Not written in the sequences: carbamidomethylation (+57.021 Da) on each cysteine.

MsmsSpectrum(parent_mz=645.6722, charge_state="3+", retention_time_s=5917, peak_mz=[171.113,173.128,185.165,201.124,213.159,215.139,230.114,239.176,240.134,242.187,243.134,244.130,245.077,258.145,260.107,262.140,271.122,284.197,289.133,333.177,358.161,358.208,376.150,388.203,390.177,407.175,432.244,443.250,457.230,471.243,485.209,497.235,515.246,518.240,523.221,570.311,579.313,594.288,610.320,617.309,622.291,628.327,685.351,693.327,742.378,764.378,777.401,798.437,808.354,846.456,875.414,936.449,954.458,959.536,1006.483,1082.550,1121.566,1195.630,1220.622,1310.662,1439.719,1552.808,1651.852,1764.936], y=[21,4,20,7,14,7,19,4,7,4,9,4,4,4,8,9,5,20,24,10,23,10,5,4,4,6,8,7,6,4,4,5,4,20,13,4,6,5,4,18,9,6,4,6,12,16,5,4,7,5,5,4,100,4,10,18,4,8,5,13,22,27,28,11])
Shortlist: {"GISATTTALLNQFVCKPN": "highly likely, 90%"}
Modified residues: only the fixed ones; Chemical formula: C84H139N23O27S; Calculated monoisotopic mass: 1933.9931 Da; Precursor error: +0.8 ppm; Bonds covered: 8 of 17; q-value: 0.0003; Specificity: one end was not made by the enzyme; Residues whose order the peaks leave open: G1-I2, A4-L10, N11-Q12, P17-N18
Fragment assignments: b2 171.11 | y2 230.11 | b3-H2O 240.13 | b3 258.15 | y3 358.21 | VCK internal 388.20 | NQF internal 390.18 | FVC internal 407.18 | y4 518.24 | y5 617.31 | b8-H2O 685.35 | y6 764.38 | b9-H2O 798.44 | y7-NH3 875.41 | y8 1006.48

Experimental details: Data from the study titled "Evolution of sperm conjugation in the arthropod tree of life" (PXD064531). Recorded for this sample: organism: Cuerna striata; material: spermatostyles (pooled from several males); extract: SDS-PAGE gel slice, in-gel tryptic digest; fraction: gel slice 2. The peptides come from proteins digested with trypsin. Data were collected on Orbitrap Fusion Lumos.